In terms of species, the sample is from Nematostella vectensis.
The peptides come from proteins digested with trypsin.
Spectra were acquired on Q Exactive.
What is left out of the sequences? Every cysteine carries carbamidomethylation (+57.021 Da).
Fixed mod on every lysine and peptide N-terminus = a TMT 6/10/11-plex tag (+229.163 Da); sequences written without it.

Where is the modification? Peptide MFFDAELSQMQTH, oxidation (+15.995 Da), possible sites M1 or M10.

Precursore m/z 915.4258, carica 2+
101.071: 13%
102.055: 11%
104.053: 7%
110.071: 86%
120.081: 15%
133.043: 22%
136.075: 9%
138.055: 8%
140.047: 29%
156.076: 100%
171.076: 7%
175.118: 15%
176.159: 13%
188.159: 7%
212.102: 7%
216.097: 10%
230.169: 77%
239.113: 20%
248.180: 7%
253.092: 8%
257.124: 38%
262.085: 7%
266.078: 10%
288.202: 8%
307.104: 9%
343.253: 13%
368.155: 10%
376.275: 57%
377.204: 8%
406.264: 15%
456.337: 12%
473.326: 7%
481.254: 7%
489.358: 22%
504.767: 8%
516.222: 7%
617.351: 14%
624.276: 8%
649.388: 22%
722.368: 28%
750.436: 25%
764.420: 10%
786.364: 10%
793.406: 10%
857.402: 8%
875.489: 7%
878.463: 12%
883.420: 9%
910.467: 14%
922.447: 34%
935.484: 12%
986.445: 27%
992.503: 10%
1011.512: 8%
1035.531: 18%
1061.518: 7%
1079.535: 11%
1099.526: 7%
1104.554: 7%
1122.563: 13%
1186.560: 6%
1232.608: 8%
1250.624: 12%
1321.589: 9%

Ion evidence (b4 at 786.364, b5 at 857.402 and b6 at 986.445) fits M1, not M10. The modification is placed on M1, which gives M[Oxidation]FFDAELSQMQTH.

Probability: 99%
Peak identities:
| m/z | ion |
|---|---|
| 156.076 | y1 |
| 257.124 | y2 |
| 516.222 | y4 |
| 377.204 | b1 |
| 786.364 | b4 |
| 857.402 | b5 |
| 986.445 | b6 |
| 1099.526 | b7 |
| 1186.560 | b8 |
| 239.113 | y2-H2O |
| 368.155 | y3-NH3 |
| 722.368 | b4-CH4SO |
| 793.406 | b5-CH4SO |
| 922.447 | b6-CH4SO |
| 1035.531 | b7-CH4SO |
| 1122.563 | b8-CH4SO |
| 1250.624 | b9-CH4SO |
| 883.420 | precursor-CH4SO(2+) |
| 101.071 | immonium Q |
| 102.055 | immonium E |
| 104.053 | immonium M |
| 110.071 | immonium H |
| 120.081 | immonium F |
| 230.169 | cleaved tag |